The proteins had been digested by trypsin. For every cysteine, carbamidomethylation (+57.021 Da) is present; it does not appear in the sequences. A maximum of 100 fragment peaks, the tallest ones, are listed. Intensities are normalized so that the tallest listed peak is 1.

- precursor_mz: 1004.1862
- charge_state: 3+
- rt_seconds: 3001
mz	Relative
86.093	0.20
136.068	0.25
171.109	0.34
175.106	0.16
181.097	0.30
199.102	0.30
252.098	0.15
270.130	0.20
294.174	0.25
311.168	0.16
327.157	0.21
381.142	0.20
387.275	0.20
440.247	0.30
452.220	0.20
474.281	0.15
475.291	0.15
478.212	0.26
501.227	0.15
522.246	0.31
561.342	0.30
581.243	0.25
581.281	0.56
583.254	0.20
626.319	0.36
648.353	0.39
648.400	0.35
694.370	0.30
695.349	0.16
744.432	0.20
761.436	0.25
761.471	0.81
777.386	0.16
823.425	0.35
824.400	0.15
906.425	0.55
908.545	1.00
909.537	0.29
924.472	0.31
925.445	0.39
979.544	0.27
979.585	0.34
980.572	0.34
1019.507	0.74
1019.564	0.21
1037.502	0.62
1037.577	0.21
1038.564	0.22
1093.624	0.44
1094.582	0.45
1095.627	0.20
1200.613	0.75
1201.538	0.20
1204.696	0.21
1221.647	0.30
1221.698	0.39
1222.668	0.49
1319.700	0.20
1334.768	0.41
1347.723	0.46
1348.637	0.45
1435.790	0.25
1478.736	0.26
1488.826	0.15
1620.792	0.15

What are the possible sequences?
1) SLNHELETLYFMPTLQNAFISSSIVR 0.99

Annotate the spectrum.
387.275: y3
452.220: b4
561.342: y5
581.281: b5
648.353: y6
694.370: b6
744.432: y7-NH3
761.436: y7
823.425: b7
906.425: b8-H2O
908.545: y8
909.537: y8 M+1
924.472: b8
979.544: y9
1019.507: b9-H2O
1037.502: b9
1093.624: y10
1094.582: y19²⁺
1200.613: b10
1221.647: y11
1334.768: y12
1347.723: b11
1435.790: y13
1478.736: b12

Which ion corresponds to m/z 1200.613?
m/z 1200.613 is due to b10, that is, the first 10 residues (SLNHELETLY), charge 1+.

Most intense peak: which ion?
The ion y8 gives the peak at m/z 908.545; it corresponds to the last 8 residues (FISSSIVR), charge 1+.